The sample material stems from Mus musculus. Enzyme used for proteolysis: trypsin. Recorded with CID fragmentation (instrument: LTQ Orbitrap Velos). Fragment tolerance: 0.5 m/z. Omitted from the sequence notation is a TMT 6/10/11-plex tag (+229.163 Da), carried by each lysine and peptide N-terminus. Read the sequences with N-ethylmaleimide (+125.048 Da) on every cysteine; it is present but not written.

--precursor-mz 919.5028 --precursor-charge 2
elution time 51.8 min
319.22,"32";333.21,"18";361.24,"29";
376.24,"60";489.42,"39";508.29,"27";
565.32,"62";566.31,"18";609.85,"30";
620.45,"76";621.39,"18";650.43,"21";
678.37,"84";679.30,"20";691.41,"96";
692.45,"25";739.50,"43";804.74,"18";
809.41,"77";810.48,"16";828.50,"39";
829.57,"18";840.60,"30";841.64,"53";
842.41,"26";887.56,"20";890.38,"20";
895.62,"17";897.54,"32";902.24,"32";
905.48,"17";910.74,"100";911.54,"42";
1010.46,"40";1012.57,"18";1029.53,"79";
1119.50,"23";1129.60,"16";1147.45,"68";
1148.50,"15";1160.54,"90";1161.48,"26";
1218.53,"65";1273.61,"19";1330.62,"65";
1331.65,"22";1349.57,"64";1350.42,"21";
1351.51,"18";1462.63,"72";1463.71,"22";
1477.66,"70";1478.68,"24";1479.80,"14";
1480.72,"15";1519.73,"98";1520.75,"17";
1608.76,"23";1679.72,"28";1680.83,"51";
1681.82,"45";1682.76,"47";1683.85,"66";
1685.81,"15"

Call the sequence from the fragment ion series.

Neutral mass 1836.991 Da (precursor m/z 919.5028, 2+).

y fragments, read from the C-terminus, starting with one water and one proton (19.018):
y1 376.24: +357.22 = K(+229.16)
y2 489.42: +113.18 = L/I
y3 620.45: +131.03 = M
y4 691.41: +70.96 = A
y5 828.50: +137.09 = H
y7 1029.53: +201.03 = a gap (could be N + S, in either order)
y8 1160.54: +131.01 = M
y9 1273.61: +113.07 = L/I
y10 1330.62: +57.01 = G
y11 1477.66: +147.04 = F
End of the y ladder to MH+: 360.34 = M with the terminal +229.16

Reading the b ions from the N-terminus, with a proton (1.007) as the start:
b1 361.24: +360.23 = M with the terminal +229.16
b2 508.29: +147.05 = F
b3 565.32: +57.03 = G
b4 678.37: +113.05 = L/I
b5 809.41: +131.04 = M
b7 1010.46: +201.05 = a gap (could be N + S, in either order)
b8 1147.45: +136.99 = H
b9 1218.53: +71.08 = A
b10 1349.57: +131.04 = M
b11 1462.63: +113.06 = L/I
The gap from the last b ion to the whole peptide (MH+, less water) is 357.36, which corresponds to K(+229.16)

Putting the steps together: MFGLM<gap 201.05>HAMLK. This is not a full sequence. Read L as L or I.

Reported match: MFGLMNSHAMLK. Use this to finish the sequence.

The gap of 201.05 is NS, calculated 201.075.
The whole peptide comes to 1836.982 Da, against 1836.991 measured.

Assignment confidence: 0.99
Assigned peaks:
* 333.21 = a1
* 361.24 = b1
* 376.24 = y1
* 489.42 = y2
* 508.29 = b2
* 565.32 = b3
* 566.31 = b3 isotope
* 609.85 = b9 2+
* 620.45 = y3
* 621.39 = y3 isotope
* 650.43 = a4
* 678.37 = b4
* 679.30 = b4 isotope
* 691.41 = y4
* 692.45 = y4 isotope
* 739.50 = y11 2+
* 809.41 = b5
* 828.50 = y5
* 829.57 = y5 isotope
* 905.48 = b6-H2O
* 910.74 = p-H2O 2+
* 1010.46 = b7
* 1012.57 = y7-NH3
* 1029.53 = y7
* 1119.50 = a8
* 1129.60 = b8-H2O
* 1147.45 = b8
* 1148.50 = b8 isotope
* 1160.54 = y8
* 1161.48 = y8 isotope
* 1218.53 = b9
* 1273.61 = y9
* 1330.62 = y10
* 1331.65 = y10 isotope
* 1349.57 = b10
* 1350.42 = b10 isotope
* 1462.63 = b11
* 1463.71 = b11 isotope
* 1477.66 = y11
* 1478.68 = y11 isotope